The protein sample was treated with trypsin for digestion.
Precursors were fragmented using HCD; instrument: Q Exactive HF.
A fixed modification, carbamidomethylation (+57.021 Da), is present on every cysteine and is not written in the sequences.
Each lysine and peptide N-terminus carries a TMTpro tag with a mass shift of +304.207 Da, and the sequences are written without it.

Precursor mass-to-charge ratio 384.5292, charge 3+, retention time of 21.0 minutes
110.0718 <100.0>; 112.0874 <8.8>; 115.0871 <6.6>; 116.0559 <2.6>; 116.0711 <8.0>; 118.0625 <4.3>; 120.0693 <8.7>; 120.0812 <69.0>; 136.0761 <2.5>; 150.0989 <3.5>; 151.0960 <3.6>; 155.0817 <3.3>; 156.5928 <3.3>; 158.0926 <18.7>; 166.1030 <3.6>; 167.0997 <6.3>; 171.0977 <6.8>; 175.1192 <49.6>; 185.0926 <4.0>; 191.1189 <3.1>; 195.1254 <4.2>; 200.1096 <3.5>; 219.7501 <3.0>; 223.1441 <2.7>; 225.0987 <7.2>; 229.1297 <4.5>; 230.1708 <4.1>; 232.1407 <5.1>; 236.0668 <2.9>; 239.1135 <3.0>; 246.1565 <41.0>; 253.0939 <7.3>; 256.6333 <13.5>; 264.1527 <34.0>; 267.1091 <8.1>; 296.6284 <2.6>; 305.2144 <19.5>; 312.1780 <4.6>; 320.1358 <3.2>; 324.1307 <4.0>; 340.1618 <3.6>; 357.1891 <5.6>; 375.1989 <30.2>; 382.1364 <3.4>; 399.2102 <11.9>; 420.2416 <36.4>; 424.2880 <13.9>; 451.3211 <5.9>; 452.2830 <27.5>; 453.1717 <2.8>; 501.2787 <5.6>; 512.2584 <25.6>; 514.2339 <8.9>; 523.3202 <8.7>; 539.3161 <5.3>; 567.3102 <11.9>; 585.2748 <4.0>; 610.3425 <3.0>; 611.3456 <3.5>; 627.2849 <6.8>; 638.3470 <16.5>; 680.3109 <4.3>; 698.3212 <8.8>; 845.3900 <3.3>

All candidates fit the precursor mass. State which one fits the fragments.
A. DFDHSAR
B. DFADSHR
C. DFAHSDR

Which one? B, DFADSHR.

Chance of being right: 99%
Assignments:
- 175.1192: y1
- 312.1780: y2
- 156.5928: y2^2+
- 399.2102: y3
- 200.1096: y3^2+
- 514.2339: y4
- 585.2748: y5
- 420.2416: b1
- 567.3102: b2
- 638.3470: b3
- 158.0926: y1-17
- 539.3161: a2
- 225.0987: int(SH)
- 110.0718: imm H
- 112.0874: imm R-17
- 120.0812: imm F
- 305.2144: whole tag
Further peaks fit a co-eluting peptide: FADHEAR (3+), giving y2 246.1565, y3 375.1989, y4 512.2584, b2 523.3202, y5 627.2849, y6 698.3212